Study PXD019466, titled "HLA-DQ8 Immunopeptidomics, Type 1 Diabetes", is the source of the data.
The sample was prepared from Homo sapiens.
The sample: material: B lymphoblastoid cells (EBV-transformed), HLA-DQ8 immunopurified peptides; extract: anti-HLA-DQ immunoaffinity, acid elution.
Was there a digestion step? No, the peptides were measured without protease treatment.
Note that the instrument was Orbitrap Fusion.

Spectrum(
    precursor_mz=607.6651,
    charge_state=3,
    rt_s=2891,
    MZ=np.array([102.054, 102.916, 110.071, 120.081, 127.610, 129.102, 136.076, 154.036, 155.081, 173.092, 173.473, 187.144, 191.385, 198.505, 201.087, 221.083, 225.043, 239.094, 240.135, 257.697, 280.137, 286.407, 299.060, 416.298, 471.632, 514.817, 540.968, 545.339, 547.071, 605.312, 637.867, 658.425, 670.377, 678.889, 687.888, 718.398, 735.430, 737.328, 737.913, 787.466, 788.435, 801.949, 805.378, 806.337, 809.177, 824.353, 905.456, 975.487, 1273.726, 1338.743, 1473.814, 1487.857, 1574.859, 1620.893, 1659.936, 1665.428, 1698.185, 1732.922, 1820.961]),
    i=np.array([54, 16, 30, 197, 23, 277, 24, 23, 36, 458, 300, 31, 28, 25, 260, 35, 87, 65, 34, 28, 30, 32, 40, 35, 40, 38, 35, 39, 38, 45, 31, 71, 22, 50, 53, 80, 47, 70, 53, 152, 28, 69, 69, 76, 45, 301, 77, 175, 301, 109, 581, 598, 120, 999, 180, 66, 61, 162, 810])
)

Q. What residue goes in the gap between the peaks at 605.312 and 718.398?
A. The distance between the peaks is 113.086, which fits the residue mass of leucine or isoleucine (L/I), 113.084.

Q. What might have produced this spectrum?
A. AEFAERTVAKLEKTID (prob. 99%)

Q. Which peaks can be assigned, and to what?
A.
m/z 102.054: E immonium
m/z 120.081: F immonium
m/z 173.092: a2
m/z 201.087: b2
m/z 540.968: y14+++
m/z 605.312: y5
m/z 718.398: y6
m/z 801.949: y14-H2O++
m/z 805.378: b7
m/z 975.487: b9
m/z 1473.814: b13
m/z 1574.859: b14
m/z 1620.893: y14
m/z 1732.922: y15-NH3